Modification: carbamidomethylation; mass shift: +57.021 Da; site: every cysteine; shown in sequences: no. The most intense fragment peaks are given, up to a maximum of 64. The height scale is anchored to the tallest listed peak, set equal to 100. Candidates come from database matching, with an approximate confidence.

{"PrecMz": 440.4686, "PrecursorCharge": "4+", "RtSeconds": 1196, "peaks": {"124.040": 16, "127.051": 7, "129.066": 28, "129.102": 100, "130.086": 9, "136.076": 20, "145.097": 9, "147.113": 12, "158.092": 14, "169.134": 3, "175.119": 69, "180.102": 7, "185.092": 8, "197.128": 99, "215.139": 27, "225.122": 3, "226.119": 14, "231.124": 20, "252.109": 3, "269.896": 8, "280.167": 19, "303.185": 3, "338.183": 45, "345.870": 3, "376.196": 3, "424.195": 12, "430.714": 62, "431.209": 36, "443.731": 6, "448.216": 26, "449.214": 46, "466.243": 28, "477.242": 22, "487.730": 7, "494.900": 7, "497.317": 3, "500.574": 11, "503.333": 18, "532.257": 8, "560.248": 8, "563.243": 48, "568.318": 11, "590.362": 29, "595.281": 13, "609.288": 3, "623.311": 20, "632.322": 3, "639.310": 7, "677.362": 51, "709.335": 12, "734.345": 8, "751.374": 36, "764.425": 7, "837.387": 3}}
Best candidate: EIGNKDKHQNEQYR
Probability correct: 99%
Could also be: none found
Precursor mass error: +0.4 ppm | Bond coverage: 8 of 13 | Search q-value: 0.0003 | Species: Arabidopsis thaliana | Observed mass: 1757.845 Da
Fragment annotation: Y immonium (136.08), y1-17 (158.09), y1 (175.12), a2 (215.14), b2-18 (225.12), y2 (338.18), y3-17 (449.21), y3 (466.24), y7(2+) (487.73), y4 (595.28), y9(2+) (609.29), b6-18 (639.31), y5 (709.34), y6 (837.39)

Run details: Source organism: Arabidopsis thaliana. Experimental condition: strain: Col-0; material: roots; treatment: naphthyl acetic acid; dose: 5 µM; time: 3 days after treatment (17 days growth); medium: 0.3x Murashige and Skoog, 1% sucrose, liquid; extract: anti-GFP co-immunoprecipitation of crosslinked microsomes. Protease used: trypsin. For these measurements the instrument was Q Exactive.